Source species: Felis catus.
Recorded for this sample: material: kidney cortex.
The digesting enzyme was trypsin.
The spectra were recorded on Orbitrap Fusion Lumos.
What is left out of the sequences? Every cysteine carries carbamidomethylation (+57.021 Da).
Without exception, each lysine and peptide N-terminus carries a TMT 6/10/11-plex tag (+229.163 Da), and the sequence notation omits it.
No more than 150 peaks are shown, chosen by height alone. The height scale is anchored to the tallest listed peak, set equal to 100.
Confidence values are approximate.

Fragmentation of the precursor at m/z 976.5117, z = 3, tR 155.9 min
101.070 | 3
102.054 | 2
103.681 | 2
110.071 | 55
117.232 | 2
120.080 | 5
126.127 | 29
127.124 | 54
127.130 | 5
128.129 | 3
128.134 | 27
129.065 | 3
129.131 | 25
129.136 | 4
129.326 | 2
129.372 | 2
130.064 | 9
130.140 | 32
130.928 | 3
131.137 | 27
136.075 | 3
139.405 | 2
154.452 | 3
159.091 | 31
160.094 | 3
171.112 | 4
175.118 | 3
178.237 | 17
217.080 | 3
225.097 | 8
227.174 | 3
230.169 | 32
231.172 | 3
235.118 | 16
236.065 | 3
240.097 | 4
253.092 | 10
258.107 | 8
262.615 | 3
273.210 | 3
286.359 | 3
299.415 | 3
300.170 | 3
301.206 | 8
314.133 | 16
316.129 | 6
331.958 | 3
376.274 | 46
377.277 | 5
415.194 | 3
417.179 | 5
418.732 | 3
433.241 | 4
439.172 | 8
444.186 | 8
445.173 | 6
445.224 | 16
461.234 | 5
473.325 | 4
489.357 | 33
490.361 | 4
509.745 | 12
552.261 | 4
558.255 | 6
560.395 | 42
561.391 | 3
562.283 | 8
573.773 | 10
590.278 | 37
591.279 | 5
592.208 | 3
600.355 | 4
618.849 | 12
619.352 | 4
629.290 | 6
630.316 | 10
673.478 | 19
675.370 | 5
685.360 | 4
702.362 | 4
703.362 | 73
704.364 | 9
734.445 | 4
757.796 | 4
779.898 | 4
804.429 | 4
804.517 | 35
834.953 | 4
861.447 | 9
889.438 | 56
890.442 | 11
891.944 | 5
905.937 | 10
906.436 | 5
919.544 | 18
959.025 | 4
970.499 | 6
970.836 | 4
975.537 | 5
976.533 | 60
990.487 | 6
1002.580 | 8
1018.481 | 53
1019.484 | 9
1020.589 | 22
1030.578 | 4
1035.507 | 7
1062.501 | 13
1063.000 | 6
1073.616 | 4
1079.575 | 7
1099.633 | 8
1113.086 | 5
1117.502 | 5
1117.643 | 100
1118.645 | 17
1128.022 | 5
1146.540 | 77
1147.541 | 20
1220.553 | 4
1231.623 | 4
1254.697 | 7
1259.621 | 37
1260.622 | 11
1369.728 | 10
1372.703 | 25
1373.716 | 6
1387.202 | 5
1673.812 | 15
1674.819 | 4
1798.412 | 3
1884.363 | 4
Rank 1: ACELWEQILWDHPTDMLALK
Posterior probability: 0.99
Modifications: only the fixed ones; Matched intensity: 83%; From protein: Tetratricopeptide repeat protein 38 (TTC38, A0ABI8A2Z4); Residues whose order the peaks leave open: none
Marked peaks: 101.070 (imm Q), 102.054 (imm E), 110.071 (imm H), 126.127 (reporter ion), 127.124 (reporter ion), 127.130 (reporter ion), 128.129 (reporter ion), 128.134 (reporter ion), 129.131 (reporter ion), 129.136 (reporter ion), 130.140 (reporter ion), 131.137 (reporter ion), 159.091 (imm W), 160.094 (imm W 13C), 217.080 (internal-TD), 225.097 (internal-DH-CO), 227.174 (internal-IL), 230.169 (intact tag), 231.172 (intact tag 13C), 235.118 (internal-HP), 240.097 (internal-EQ-H2O), 253.092 (internal-DH), 258.107 (internal-EQ), 273.210 (a1+), 300.170 (internal-LW), 301.206 (b1+), 314.133 (internal-PTD), 316.129 (internal-WE), 376.274 (y1+), 377.277 (y1+ 13C), 415.194 (internal-LWD), 433.241 (a2+), 439.172 (internal-WDH), 444.186 (internal-WEQ), 445.173 (internal-PTDM), 461.234 (b2+), 489.357 (y2+), 490.361 (y2+ 13C), 558.255 (internal-ELWE), 560.395 (y3+), 562.283 (a3+), 590.278 (b3+), 591.279 (b3+ 13C), 618.849 (y9-H2O++), 619.352 (y9-H2O++ 13C), 629.290 (internal-PTDMLA), 673.478 (y4+), 675.370 (a4+), 703.362 (b4+), 704.364 (b4+ 13C), 804.517 (y5+), 834.953 (y12++), 861.447 (a5+), 889.438 (b5+), 890.442 (b5+ 13C), 905.937 (b12++), 906.436 (b12++ 13C), 919.544 (y6+), 970.499 (parent-H2O+++), 970.836 (parent-H2O+++ 13C), 990.487 (a6+), 1002.580 (y7-H2O+), 1018.481 (b6+), 1019.484 (b6+ 13C), 1020.589 (y7+), 1062.501 (b15++), 1063.000 (b15++ 13C), 1099.633 (y8-H2O+), 1113.086 (y16++), 1117.643 (y8+), 1118.645 (y8+ 13C), 1128.022 (b16++), 1146.540 (b7+), 1147.541 (b7+ 13C), 1231.623 (a8+), 1254.697 (y9+), 1259.621 (b8+), 1260.622 (b8+ 13C), 1369.728 (y10+), 1372.703 (b9+), 1373.716 (b9+ 13C), 1673.812 (b11+), 1674.819 (b11+ 13C)